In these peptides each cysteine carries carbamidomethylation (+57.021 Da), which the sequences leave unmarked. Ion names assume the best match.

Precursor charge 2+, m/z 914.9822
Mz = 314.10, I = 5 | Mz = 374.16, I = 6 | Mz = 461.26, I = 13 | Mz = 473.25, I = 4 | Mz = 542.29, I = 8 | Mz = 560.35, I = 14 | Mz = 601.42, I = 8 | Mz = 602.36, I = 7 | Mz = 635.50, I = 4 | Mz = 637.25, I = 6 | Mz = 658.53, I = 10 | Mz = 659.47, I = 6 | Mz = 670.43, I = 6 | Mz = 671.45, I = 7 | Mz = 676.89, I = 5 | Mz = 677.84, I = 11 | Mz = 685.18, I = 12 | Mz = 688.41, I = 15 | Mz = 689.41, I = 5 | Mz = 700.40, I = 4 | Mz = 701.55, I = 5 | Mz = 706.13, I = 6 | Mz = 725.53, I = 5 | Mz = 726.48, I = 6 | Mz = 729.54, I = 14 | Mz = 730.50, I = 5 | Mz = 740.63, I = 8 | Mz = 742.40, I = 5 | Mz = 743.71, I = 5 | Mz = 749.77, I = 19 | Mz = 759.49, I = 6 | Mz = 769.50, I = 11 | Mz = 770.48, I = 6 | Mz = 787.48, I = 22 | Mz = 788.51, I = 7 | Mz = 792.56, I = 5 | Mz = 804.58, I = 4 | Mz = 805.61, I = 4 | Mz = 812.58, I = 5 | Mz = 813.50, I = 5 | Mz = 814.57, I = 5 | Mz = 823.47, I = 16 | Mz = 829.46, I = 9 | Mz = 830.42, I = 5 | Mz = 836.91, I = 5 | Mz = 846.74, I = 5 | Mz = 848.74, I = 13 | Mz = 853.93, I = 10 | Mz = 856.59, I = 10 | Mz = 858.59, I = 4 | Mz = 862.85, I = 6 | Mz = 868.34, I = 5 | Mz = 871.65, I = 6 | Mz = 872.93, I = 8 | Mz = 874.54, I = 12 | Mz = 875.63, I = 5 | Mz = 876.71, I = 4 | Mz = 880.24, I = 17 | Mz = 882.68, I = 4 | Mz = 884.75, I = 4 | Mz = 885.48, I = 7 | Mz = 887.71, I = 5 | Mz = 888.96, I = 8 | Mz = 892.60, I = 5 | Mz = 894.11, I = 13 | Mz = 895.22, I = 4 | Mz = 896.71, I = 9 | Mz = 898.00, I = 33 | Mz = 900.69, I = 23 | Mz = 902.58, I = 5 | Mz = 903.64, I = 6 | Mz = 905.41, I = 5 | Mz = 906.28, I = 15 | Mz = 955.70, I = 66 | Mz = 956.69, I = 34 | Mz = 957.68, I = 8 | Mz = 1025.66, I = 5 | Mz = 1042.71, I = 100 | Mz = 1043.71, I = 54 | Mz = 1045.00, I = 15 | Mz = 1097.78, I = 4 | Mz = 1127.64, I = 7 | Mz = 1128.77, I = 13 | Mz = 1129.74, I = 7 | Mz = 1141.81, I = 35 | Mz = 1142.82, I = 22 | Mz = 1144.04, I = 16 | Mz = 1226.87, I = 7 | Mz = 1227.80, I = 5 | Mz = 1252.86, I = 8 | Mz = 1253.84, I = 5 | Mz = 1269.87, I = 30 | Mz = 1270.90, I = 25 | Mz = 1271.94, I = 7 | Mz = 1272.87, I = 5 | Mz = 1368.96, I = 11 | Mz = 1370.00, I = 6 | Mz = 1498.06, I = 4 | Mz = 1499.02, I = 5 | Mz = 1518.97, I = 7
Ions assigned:
  461.26 b_4
  542.29 b_5-H2O
  560.35 b_5
  601.42 y_5
  635.50 y_12^2
  658.53 y_6
  659.47 y_6 13C
  670.43 b_6-H2O
  671.45 b_6-NH3
  685.18 y_13^2
  688.41 b_6
  689.41 b_6 13C
  729.54 y_7
  730.50 y_7 13C
  740.63 y_14-H2O^2
  749.77 y_14^2
  759.49 a_7
  769.50 b_7-H2O
  787.48 b_7
  788.51 b_7 13C
  856.59 b_8-H2O
  858.59 y_8
  871.65 y_16^2
  874.54 b_8
  875.63 b_8 13C
  906.28 prec-H2O^2
  955.70 y_9
  956.69 y_9 13C
  1025.66 y_10-NH3
  1042.71 y_10
  1043.71 y_10 13C
  1141.81 y_11
  1142.82 y_11 13C
  1269.87 y_12
  1270.90 y_12 13C
  1368.96 y_13
  1370.00 y_13 13C
Best hit: SPFEVQVSPEAGAQKVR
Posterior probability: 99%
Chemical formula: C80H129N23O26 | Protein match: Filamin-C (Flnc, Q8VHX6) | Species: Mus musculus | Precursor neutral mass: 1827.950 Da

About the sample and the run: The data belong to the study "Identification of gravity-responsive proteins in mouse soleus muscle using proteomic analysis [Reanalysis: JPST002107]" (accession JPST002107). The sample comes from Mus musculus. Experimental condition: strain: C57BL/6J; material: soleus muscle; treatment: hindlimb unloading. Cleaved with trypsin. The data come from LTQ Orbitrap Elite. Fragment m/z values are accurate only to about 0.5.